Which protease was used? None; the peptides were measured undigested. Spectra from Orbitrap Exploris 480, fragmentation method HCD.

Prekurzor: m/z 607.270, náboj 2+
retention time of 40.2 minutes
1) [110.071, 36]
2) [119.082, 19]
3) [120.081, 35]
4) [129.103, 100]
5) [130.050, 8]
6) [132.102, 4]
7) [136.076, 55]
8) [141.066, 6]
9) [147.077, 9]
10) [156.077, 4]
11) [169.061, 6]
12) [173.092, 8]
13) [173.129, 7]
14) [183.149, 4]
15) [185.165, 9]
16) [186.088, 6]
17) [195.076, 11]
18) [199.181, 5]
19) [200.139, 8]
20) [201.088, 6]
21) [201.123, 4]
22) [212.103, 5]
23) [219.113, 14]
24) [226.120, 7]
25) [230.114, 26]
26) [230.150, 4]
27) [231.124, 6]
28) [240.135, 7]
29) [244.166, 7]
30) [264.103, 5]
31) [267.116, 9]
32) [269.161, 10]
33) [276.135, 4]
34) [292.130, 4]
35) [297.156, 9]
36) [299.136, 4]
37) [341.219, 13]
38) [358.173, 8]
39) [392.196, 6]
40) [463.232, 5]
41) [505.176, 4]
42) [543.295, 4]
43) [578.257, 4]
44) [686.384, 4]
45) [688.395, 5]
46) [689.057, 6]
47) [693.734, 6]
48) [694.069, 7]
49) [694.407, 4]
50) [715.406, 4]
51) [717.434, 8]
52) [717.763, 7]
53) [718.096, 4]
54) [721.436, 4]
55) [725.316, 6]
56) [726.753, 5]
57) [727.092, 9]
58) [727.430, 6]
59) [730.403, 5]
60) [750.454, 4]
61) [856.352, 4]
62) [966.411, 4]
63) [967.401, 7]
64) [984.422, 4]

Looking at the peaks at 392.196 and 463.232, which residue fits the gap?
The match is alanine (A): gap 71.036, residue mass 71.037.

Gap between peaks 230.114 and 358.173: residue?
Measured gap 128.059 versus residue mass 128.059: a match to glutamine (Q).

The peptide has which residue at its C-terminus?
Methionine, symbol M.

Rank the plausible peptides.
TQQMFDAKNM 99%

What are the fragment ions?
immonium F = 120.081, b2-H2O = 212.103, b2 = 230.114, y2 = 264.103, b3 = 358.173, y3 = 392.196, y4 = 463.232, y5 = 578.257, y6 = 725.316, y7 = 856.352, y8-H2O = 966.411, y8-NH3 = 967.401, y8 = 984.422